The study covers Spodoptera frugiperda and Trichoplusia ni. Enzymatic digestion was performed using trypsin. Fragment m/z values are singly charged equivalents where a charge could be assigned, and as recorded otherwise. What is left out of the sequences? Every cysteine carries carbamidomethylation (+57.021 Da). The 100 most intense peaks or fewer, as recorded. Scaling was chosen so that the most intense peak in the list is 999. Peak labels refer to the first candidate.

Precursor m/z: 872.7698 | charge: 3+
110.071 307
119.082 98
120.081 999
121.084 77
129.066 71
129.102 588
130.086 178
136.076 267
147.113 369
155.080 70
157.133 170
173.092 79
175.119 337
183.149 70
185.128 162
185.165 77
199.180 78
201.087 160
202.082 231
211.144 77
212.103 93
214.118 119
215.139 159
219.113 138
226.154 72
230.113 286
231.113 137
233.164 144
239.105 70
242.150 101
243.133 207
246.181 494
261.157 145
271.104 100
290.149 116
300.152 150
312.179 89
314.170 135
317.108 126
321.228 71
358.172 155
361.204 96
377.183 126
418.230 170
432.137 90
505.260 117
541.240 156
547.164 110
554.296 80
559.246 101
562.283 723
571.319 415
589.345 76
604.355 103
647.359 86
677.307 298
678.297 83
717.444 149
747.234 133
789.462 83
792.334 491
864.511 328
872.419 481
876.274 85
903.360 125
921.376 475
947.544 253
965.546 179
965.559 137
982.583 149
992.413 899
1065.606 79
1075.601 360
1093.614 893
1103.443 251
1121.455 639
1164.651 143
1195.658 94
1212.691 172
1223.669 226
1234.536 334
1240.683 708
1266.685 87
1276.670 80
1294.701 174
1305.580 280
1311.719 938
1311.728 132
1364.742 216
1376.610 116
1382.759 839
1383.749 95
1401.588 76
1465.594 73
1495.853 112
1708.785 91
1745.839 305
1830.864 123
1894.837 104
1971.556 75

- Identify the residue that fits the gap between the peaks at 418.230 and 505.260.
  The gap amounts to 87.030; the matching residue is serine (S) at residue mass 87.032.

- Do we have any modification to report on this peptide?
  No, nothing to report.

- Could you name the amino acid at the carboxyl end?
  K (lysine).

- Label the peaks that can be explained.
  147.11 (y1), 246.18 (y2), 361.20 (y3), 418.23 (y4), 505.26 (y5), 562.28 (y6), 677.31 (y7), 792.33 (y8), 921.38 (y9), 992.41 (y10), 1121.46 (y11), 1234.54 (y12), 1305.58 (y13), 1376.61 (y14), 226.15 (b2), 604.36 (b5), 717.44 (b6), 864.51 (b7), 965.56 (b8), 1093.61 (b9), 1240.68 (b10), 1311.72 (b11), 1382.76 (b12), 1495.85 (b13), 129.10 (y1-18), 130.09 (y1-17), 903.36 (y9-18), 1103.44 (y11-18), 321.23 (b3-18), 947.54 (b8-18), 1075.60 (b9-18), 1223.67 (b10-17), 1294.70 (b11-17), 647.36 (b11-18^2), 1364.74 (b12-18), 1212.69 (a10), 157.13 (AL-28 internal), 173.09 (EA-28 internal), 183.15 (PL-28 internal), 185.13 (AL internal), 201.09 (EA internal), 202.08 (GSG internal), 211.14 (PL internal), 212.10 (TQ-18 internal), 215.14 (LE-28 internal), 219.11 (FA internal), 230.11 (TQ internal), 233.16 (LF-28 internal), 242.15 (QL internal), 243.13 (LE internal), 261.16 (LF internal), 290.15 (FAA internal), 314.17 (ALE internal), 317.11 (DGSG internal), 377.18 (FTQ internal), 589.35 (PLHQL internal), 110.07 (H immonium), 120.08 (F immonium), 121.08 (F immonium isotope)

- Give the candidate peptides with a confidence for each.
  KPLHQLFTQFAALEAEDDGSGDVK 0.99

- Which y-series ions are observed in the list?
  y1, y2, y3, y4, y5, y6, y7, y8, y9, y10, y11, y12, y13 and y14.

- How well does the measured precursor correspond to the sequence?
  Theoretical m/z 872.7695; mass error +0.3 ppm.